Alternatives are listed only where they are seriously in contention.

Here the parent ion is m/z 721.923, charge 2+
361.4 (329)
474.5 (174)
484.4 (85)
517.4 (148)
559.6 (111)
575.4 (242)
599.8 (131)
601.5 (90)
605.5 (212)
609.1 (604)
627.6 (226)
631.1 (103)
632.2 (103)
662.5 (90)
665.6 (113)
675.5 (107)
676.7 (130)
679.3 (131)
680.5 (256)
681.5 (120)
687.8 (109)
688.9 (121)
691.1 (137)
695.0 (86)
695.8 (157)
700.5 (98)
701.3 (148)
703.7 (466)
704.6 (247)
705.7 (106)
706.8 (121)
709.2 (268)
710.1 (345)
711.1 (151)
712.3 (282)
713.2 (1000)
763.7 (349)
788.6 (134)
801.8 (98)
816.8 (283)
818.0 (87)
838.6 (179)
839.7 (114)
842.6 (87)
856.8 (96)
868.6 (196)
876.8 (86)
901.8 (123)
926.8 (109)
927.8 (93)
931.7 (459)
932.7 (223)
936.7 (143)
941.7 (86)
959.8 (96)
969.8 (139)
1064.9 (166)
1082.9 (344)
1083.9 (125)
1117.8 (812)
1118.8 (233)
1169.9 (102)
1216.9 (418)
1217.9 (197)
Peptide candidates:
1. LIVWDLQTLSVR, 0.99
PTMs: none
Formula: C67H111N17O18
Intensity explained: 56%
Bonds covered: 10 of 11
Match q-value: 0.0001
Neutral mass: 1441.831 Da
Order not shown by the fragments: V11-R12
Fragment matches:
m/z 361.4: y3
m/z 474.5: y4
m/z 559.6: y9++
m/z 575.4: y5
m/z 609.1: y10++
m/z 627.6: b5
m/z 665.6: y11++
m/z 703.7: y6
m/z 704.6: y6 isotope
m/z 713.2: p-H2O++
m/z 816.8: y7
m/z 868.6: b7
m/z 931.7: y8
m/z 932.7: y8 isotope
m/z 969.8: b8
m/z 1064.9: b9-H2O
m/z 1082.9: b9
m/z 1083.9: b9 isotope
m/z 1117.8: y9
m/z 1118.8: y9 isotope
m/z 1169.9: b10
m/z 1216.9: y10
m/z 1217.9: y10 isotope

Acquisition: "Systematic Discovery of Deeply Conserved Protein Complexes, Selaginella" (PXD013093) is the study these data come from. The sample material stems from Selaginella moellendorffii. Co-fractionation mass spectrometry of a native protein extract from the spike moss Selaginella moellendorffii to discover conserved protein complexes. One extract from green tissue was separated by size exclusion chromatography and by a triple-column ion exchange series, and each fraction was analysed by LC-MS/MS. Recorded for this sample: run type: fraction series; material: green tissue; extract: native protein extract, size exclusion chromatography; fraction: SEC fraction 20. Digested with trypsin. Note that the instrument was Orbitrap Fusion Lumos. Fragments were measured at unit resolution, so match them within 0.5 m/z.